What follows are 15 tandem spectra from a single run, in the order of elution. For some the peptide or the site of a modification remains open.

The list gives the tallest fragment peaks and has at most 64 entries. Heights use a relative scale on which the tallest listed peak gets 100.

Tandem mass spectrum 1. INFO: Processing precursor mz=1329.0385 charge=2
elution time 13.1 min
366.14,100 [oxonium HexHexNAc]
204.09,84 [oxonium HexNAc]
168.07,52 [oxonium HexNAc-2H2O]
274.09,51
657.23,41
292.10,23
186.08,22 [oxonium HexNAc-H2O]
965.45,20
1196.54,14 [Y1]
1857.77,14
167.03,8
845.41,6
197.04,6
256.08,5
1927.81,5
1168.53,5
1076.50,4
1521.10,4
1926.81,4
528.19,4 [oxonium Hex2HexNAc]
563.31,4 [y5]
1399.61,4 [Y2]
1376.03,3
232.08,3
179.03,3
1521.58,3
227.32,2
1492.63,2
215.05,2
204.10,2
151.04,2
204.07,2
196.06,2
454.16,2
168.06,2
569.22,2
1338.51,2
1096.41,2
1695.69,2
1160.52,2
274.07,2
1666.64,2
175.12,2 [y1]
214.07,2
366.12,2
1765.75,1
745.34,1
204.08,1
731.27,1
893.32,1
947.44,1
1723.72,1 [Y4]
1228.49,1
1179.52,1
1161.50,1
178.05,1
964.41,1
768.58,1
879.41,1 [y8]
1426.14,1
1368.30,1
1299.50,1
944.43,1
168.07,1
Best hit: NNSDISSTR plus an N-glycan near 1664 Da; its composition is open (0.90)

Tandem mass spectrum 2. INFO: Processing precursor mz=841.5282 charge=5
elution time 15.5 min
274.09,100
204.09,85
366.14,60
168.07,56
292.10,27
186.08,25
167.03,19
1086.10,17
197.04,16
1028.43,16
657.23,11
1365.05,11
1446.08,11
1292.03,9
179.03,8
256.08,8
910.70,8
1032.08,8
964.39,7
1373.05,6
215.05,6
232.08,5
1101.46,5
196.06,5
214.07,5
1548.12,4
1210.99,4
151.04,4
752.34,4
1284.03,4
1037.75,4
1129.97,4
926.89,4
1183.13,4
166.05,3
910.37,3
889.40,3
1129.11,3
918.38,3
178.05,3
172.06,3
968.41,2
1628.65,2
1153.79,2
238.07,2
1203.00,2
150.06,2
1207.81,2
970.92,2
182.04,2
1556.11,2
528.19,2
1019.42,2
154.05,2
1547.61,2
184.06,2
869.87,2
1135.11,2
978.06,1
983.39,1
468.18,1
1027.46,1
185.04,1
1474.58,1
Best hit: no confident match

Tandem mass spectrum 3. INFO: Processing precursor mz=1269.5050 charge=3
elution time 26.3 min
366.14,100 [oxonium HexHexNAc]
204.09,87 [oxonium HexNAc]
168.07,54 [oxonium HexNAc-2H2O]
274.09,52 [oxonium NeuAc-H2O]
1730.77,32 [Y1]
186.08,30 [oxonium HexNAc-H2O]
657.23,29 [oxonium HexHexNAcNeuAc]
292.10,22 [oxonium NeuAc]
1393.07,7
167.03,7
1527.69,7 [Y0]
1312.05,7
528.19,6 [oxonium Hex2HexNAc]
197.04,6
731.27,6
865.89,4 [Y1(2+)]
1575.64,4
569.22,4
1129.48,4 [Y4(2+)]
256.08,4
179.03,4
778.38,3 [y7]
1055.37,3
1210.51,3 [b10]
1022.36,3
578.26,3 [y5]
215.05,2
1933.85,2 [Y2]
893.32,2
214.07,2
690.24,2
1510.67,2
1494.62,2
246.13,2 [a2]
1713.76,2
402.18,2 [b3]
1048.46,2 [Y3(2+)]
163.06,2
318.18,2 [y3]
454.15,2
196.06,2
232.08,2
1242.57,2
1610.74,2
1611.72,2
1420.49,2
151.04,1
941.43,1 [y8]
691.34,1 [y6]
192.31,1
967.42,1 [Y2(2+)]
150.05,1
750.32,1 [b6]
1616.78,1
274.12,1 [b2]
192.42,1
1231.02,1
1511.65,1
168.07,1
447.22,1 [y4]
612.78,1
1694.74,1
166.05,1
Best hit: C[Carbamidomethyl]IQAN[Glycan:HexNAc5Hex6NeuAc1]YSLMENGK (0.90)

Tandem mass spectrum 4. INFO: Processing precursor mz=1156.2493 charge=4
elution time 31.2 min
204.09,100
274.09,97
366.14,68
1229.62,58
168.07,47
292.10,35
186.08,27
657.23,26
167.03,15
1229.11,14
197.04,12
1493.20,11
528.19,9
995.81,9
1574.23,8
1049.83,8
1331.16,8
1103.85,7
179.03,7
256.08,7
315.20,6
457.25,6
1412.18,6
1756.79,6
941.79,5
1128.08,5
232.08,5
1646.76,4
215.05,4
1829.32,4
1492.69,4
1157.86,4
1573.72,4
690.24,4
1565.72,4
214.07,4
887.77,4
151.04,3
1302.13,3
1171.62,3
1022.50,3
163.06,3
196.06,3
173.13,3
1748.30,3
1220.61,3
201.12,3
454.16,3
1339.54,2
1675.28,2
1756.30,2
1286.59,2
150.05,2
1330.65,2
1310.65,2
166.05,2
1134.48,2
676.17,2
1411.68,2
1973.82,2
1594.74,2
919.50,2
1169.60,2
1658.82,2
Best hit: unassigned

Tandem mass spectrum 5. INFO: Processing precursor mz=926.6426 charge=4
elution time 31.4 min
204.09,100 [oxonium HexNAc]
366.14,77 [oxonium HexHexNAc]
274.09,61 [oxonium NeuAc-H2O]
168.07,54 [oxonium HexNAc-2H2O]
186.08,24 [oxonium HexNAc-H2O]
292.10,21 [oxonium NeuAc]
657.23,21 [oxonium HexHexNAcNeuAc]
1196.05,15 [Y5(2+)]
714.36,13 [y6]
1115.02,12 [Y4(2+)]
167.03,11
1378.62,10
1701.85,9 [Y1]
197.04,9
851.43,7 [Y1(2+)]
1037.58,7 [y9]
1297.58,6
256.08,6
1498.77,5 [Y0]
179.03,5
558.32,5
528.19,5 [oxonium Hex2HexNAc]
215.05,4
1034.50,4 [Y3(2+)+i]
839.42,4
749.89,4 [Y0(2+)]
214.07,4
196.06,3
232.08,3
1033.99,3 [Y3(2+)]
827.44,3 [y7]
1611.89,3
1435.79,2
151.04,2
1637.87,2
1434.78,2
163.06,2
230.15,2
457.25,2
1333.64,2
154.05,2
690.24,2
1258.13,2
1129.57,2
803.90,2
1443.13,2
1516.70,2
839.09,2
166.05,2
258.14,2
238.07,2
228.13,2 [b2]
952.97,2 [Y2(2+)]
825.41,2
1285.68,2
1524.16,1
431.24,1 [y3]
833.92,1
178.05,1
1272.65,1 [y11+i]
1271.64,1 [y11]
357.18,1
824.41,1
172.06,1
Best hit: N[Glycan:HexNAc4Hex5NeuAc2]LSM[Oxidation]PLLPADFHK (0.90)

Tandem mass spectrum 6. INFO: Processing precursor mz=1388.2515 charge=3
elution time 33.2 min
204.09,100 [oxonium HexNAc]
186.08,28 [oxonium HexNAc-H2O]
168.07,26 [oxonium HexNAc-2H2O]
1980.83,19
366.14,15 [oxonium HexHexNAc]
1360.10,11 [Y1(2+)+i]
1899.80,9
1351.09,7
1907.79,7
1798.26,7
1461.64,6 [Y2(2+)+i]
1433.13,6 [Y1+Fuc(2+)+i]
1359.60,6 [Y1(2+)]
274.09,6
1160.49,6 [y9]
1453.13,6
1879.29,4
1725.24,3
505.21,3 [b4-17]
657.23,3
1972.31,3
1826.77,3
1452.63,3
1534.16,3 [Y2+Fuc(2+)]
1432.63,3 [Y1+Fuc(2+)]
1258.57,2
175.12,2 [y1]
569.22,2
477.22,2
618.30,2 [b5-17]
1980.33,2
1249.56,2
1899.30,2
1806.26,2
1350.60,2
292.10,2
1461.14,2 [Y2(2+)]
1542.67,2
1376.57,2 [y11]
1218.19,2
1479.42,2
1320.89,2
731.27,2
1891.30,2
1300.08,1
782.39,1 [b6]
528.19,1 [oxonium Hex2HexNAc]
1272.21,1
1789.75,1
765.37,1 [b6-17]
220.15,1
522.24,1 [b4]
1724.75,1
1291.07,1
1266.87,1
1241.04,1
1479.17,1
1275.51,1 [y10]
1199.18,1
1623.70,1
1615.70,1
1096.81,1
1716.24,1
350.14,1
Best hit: QQQHLFGSNVTDC[Carbamidomethyl]SGNFC[Carbamidomethyl]LFR plus an N-glycan near 1648 Da; its composition is open (0.90)

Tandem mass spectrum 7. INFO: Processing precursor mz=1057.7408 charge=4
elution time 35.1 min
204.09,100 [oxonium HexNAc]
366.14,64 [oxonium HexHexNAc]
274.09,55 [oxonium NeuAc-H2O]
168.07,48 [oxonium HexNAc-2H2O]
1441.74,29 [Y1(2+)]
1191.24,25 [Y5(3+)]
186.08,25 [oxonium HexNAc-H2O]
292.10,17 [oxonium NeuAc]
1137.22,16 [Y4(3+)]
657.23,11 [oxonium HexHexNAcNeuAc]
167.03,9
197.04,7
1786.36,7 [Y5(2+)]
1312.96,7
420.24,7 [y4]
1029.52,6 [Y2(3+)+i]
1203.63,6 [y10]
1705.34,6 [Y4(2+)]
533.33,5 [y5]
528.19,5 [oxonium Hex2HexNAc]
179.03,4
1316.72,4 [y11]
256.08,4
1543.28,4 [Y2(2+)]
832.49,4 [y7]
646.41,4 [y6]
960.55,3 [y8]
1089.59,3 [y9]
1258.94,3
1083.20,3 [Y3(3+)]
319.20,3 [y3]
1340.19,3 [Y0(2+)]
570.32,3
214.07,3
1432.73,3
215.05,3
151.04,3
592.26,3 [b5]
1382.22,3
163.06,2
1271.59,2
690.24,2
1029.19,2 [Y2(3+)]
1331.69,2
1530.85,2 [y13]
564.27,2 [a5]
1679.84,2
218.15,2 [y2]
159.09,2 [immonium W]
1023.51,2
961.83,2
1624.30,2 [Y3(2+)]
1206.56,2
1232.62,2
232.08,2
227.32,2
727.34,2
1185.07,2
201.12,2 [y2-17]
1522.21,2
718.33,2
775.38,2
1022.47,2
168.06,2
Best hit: MVSHHN[Glycan:HexNAc3Hex4NeuAc1]LTTGATLINEQWLLTTAK (0.90)

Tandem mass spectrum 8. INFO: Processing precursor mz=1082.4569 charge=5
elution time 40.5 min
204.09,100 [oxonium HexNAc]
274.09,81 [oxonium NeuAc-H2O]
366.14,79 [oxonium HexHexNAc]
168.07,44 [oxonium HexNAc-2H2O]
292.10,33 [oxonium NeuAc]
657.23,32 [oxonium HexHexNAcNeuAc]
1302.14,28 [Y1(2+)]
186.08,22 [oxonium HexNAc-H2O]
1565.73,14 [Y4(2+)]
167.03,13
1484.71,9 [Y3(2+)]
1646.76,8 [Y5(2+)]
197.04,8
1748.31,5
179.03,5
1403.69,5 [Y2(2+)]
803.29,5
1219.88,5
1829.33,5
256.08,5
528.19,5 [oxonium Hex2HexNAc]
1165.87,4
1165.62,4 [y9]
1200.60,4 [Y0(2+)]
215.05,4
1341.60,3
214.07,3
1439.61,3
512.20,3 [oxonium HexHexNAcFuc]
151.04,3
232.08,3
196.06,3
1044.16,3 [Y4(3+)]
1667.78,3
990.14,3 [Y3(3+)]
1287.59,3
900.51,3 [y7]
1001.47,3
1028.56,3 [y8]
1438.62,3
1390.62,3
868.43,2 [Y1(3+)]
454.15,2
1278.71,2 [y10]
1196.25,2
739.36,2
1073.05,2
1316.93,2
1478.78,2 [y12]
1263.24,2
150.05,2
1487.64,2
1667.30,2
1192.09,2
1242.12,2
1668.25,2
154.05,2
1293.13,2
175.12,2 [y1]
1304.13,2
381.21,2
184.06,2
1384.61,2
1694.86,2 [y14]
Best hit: FN[Glycan:HexNAc5Hex6Fuc1NeuAc3]LTETSEAEIHQSFQHLLR isolated at M+1 (0.90)

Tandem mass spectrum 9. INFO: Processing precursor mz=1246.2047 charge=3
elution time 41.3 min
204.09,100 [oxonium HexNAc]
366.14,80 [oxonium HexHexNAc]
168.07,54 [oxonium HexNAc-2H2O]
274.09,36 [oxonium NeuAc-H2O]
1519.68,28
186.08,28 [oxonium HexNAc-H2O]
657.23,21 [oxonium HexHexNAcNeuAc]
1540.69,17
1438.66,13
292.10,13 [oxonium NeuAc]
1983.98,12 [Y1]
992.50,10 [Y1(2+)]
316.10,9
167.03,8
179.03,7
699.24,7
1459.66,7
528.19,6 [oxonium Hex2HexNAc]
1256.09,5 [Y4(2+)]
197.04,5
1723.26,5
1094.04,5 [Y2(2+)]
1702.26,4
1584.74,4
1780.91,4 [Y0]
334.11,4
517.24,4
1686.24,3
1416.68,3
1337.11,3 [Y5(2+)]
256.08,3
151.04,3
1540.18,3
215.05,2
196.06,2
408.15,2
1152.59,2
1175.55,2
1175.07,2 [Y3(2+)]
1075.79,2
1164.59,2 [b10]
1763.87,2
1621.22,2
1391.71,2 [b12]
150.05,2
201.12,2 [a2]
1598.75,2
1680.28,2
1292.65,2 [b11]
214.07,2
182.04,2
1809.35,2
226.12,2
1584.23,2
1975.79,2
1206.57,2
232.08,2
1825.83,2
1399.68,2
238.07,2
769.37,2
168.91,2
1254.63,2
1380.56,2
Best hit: DLQSLEDILHQVEN[Glycan:HexNAc5Hex4NeuAc1]K isolated at M+1 (0.90)

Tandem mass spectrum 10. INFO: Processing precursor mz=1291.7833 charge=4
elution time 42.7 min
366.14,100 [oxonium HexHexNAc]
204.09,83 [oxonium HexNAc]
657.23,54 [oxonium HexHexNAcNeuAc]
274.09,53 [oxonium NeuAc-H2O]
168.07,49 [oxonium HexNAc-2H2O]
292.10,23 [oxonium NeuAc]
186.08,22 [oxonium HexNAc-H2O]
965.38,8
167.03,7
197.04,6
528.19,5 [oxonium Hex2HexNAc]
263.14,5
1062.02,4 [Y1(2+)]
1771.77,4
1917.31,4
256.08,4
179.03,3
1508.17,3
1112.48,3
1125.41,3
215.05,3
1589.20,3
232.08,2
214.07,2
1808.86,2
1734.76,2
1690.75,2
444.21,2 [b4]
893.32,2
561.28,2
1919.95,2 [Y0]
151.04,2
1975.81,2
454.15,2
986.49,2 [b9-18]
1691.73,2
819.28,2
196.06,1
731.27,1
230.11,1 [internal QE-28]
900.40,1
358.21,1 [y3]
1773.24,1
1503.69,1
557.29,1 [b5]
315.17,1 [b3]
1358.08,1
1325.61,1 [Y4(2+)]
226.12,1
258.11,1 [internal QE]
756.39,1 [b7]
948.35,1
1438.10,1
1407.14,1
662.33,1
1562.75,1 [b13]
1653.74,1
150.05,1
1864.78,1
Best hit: SVQEIQATFFYFTPNK carrying about 3244 Da of N-glycan of unsettled composition (0.90)

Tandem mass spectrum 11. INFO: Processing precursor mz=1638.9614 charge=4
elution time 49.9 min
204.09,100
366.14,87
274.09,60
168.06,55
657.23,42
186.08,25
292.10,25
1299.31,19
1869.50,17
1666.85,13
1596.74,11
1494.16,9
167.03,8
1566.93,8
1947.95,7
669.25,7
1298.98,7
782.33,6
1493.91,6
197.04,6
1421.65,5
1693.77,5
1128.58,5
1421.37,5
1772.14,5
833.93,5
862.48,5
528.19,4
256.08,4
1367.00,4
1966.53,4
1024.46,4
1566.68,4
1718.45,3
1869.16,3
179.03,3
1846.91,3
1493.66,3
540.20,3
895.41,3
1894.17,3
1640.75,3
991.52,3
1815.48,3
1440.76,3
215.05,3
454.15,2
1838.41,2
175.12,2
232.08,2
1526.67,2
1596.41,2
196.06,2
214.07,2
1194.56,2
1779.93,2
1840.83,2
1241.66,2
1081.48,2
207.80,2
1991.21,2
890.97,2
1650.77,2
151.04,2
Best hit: not identified

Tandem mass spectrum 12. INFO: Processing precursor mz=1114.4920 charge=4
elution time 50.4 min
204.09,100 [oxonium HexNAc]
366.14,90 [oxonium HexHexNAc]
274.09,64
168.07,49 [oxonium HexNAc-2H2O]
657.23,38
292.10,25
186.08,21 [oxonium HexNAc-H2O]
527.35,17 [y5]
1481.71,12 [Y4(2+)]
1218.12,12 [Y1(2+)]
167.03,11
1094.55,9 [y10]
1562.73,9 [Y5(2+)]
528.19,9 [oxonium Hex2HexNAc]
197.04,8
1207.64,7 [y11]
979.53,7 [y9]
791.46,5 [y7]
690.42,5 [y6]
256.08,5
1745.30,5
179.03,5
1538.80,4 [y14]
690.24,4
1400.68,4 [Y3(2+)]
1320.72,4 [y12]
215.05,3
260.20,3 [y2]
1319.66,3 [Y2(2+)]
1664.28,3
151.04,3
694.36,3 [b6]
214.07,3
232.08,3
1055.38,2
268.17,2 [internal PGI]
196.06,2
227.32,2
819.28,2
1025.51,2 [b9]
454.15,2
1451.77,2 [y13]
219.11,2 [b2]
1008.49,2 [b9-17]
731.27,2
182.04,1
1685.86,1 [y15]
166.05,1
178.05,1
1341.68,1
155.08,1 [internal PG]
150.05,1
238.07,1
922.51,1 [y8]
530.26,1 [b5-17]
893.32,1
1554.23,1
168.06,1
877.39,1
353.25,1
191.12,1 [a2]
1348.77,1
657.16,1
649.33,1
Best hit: AFITNFSMIIDGMTYPGIIK, glycosylated (about 2223 Da of glycan, composition uncertain) (0.90)

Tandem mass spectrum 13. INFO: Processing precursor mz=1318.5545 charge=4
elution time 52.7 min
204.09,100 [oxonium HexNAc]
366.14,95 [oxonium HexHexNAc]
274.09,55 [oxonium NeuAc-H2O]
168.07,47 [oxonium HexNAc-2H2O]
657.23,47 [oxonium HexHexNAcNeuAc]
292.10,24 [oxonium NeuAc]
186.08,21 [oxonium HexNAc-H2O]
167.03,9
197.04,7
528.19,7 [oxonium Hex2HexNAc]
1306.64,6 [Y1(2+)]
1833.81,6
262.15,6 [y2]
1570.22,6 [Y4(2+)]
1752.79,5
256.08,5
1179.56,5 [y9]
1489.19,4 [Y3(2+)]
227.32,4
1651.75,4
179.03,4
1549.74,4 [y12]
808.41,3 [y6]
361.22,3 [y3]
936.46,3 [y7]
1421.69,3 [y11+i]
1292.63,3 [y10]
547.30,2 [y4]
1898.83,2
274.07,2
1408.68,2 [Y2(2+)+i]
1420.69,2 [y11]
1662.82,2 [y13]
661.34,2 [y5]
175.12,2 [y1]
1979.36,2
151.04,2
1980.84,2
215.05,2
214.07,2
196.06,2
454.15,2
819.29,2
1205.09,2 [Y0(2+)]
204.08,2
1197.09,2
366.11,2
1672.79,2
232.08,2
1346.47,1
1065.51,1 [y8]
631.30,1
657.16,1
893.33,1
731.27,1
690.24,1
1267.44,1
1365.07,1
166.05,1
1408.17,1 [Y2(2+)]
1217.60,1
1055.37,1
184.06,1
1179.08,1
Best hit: MLN[Glycan:HexNAc5Hex6NeuAc3]TSSLLEQLNEQFNWVSR isolated at M+1 (0.90)

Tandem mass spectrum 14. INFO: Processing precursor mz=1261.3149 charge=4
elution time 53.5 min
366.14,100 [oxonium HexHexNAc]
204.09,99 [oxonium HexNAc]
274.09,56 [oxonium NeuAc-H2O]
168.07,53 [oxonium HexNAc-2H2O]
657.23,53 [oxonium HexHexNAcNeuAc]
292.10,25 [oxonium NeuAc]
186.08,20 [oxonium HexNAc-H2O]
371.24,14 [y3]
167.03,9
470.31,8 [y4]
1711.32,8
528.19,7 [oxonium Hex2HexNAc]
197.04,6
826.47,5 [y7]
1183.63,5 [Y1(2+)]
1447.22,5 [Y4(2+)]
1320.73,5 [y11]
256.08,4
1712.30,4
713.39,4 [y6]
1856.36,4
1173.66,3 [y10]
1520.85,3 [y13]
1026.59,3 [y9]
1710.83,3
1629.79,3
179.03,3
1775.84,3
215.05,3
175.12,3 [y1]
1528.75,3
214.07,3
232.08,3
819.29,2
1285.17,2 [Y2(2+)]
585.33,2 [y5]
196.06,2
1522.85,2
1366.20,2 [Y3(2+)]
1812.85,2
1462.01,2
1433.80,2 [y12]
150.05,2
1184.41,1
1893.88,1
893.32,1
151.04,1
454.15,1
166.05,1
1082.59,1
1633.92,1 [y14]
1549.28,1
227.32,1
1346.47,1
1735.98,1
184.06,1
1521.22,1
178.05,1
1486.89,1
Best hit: VSNQTLSLFFTVLQDVPVR with an N-glycan of about 2879 Da, composition not settled (0.90)

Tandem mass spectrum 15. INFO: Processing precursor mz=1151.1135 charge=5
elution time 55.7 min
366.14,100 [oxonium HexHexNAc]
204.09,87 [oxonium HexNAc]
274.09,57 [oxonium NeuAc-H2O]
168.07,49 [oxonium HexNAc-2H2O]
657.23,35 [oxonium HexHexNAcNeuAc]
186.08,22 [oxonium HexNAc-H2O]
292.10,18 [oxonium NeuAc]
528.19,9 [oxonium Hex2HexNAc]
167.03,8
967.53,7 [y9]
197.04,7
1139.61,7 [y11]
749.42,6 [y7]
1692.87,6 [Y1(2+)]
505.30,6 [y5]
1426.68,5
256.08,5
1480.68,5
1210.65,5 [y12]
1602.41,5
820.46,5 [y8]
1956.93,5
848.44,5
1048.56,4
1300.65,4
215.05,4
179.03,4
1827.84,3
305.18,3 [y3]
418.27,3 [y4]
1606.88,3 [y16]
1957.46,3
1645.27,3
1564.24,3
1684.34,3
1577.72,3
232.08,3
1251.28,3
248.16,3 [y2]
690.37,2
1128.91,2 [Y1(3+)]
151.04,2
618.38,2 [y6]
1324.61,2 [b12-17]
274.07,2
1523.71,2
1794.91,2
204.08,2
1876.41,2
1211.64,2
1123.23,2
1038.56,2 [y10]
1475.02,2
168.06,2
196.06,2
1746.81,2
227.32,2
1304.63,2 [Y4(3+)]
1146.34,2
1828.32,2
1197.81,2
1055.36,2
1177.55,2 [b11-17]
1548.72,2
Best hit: QLAHQSN[Glycan:HexNAc5Hex6NeuAc2]STNIFFSPVSIATAFAMLSLGTK (0.90)

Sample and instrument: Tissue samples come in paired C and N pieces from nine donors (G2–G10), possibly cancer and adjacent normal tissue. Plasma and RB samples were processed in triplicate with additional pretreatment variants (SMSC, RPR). Sample conditions: material: plasma. For digestion, trypsin was used. Fragmentation: HCD.